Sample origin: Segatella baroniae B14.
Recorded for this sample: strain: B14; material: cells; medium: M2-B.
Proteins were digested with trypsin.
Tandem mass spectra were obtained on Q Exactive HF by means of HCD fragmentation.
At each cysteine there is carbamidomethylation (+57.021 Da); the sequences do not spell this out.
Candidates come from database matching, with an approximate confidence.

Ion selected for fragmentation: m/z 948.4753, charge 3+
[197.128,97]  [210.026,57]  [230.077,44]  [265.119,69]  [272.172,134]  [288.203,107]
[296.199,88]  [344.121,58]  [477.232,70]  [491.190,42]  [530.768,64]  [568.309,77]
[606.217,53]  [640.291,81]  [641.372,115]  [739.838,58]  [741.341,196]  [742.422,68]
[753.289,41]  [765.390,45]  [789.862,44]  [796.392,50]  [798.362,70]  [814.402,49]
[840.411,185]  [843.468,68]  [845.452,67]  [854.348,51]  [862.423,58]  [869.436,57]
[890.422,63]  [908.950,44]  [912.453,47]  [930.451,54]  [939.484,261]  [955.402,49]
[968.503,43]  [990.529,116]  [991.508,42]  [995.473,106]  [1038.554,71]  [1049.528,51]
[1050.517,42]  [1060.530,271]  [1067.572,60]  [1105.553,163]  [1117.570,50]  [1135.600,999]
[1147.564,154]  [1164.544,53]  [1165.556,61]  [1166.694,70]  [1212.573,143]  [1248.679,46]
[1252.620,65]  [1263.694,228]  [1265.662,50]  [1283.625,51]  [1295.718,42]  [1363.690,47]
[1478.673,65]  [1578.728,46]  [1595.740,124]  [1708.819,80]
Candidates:
#1 KVADNITTFDFNNDIPVVVTYADGSK (prob. 99%)
Modified residues: none | Mass error: +0.6 ppm | Explained intensity: 57% | Backbone bonds with an ion: 15 of 25 | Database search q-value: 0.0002 | Organism: Segatella baroniae | Precursor neutral mass: 2842.404 Da
Peak assignments:
int. PV	197.128
int. DN	230.077
int. TY	265.119
int. PVV	296.199
int. NND	344.121
y(5)	477.232
int. DFNN	491.190
y(11)^2	568.309
y(6)	640.291
b(6)	641.372
y(7)	741.341
b(7)	742.422
b(14)-NH3^2	789.862
y(15)^2	796.392
b(14)^2	798.362
y(8)	840.411
b(8)	843.468
y(9)	939.484
b(9)	990.529
y(10)	1038.554
b(10)	1105.553
y(11)-H2O	1117.570
y(11)	1135.600
y(12)	1248.679
b(11)	1252.620
y(13)	1363.690
b(14)-NH3	1578.728
b(14)	1595.740
b(15)	1708.819